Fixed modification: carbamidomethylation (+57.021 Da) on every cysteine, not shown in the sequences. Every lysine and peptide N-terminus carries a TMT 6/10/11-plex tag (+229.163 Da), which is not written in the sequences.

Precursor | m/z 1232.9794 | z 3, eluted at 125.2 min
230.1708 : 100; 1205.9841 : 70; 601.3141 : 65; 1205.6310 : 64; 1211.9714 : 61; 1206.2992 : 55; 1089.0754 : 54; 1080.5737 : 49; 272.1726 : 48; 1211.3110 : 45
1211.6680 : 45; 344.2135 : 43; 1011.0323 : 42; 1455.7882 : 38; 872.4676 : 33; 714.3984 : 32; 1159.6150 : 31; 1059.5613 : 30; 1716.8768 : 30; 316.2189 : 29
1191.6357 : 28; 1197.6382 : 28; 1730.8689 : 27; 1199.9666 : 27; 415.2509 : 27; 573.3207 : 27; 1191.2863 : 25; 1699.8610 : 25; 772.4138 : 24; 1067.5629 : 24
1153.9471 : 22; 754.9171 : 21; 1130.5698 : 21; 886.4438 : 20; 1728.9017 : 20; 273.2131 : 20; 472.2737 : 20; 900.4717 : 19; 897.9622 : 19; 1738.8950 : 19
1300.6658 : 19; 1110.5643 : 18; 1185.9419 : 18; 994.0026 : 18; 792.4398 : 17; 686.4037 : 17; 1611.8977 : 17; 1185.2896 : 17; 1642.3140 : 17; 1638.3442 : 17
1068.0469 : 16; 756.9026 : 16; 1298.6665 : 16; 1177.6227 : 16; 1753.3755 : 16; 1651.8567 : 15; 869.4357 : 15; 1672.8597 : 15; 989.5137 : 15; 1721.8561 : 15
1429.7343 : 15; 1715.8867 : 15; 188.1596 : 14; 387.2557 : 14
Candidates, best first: {"NAGEIGEM(+15.99)KDGVPEGTQLQAHRNPTYRPR via the M+1 peak": "90%"}
Chemical formula: C151[13C]8H257N47[15N]2O50S
Monoisotopic mass: 3694.9004 Da
Matched intensity: 42%
Bonds covered: 10 of 28
Measured neutral mass: 3695.916 Da (M+1 peak)
Stretches of unproven order: G6-E7, M8-D10, G11-V12, P13-Q17, L18-R27, P28-R29
Annotation: 230.1708 -> intact tag | 272.1726 -> y2 | 316.2189 -> a1 | 344.2135 -> b1 | 387.2557 -> a2 | 415.2509 -> b2 | 472.2737 -> b3 | 573.3207 -> a4 | 601.3141 -> b4 | 686.4037 -> a5 | 714.3984 -> b5 | 754.9171 -> y12++ | 772.4138 -> y6-NH3 | 872.4676 -> a7 | 886.4438 -> y7-NH3 | 900.4717 -> b7 | 1011.0323 -> y17++ | 1080.5737 -> y19-NH3++ | 1089.0754 -> y19++ | 1211.3110 -> precursor-CH4SO+++ | 1455.7882 -> b10-CH4SO

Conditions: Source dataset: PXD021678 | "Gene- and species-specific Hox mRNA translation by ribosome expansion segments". The biological material was derived from Mus musculus. The sample: strain: C3H/10T1/2; material: cell lysate; extract: 4xS1m aptamer RNA pulldown, RNase A eluate. The proteins underwent trypsin digestion. Acquisition details: instrument LTQ Orbitrap Elite, fragmentation HCD.